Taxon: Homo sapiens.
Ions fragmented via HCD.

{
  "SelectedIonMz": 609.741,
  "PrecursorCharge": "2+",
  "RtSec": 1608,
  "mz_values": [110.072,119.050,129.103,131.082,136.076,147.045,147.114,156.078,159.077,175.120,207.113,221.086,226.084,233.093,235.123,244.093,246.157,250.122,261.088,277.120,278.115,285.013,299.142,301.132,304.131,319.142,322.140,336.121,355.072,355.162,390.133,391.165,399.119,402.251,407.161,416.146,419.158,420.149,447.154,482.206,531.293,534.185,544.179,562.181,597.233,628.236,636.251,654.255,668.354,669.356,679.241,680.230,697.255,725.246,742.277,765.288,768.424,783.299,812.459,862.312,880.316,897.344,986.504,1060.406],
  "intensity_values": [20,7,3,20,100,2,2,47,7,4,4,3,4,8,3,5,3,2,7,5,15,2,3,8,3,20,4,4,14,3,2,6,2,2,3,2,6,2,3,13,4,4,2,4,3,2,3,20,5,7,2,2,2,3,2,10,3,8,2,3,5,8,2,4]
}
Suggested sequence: SAYNEGDYYH (firm, 99%)
Formula: C54H67N13O20 | From protein: Prolyl 4-hydroxylase subunit alpha-2 (P4HA2, O15460) | Residues: 175-184 | Taxon: Homo sapiens | Observed mass: 1217.467 Da | Order taken from the database: S1-A2
Fragment annotation: 110.072 is imm. H, 131.082 is a2, 136.076 is imm. Y, 156.078 is y1, 159.077 is b2, 226.084 is internal-NE-H2O, 244.093 is internal-NE, 250.122 is internal-YN-CO, 278.115 is internal-YN, 301.132 is y2-H2O, 304.131 is b3-H2O, 319.142 is y2, 322.140 is b3, 336.121 is internal-GDY, 407.161 is internal-YNE, 416.146 is internal-NEGD, 419.158 is b4-NH3, 482.206 is y3, 597.233 is y4, 654.255 is y5, 765.288 is y6-H2O, 783.299 is y6, 880.316 is y7-NH3, 897.344 is y7, 1060.406 is y8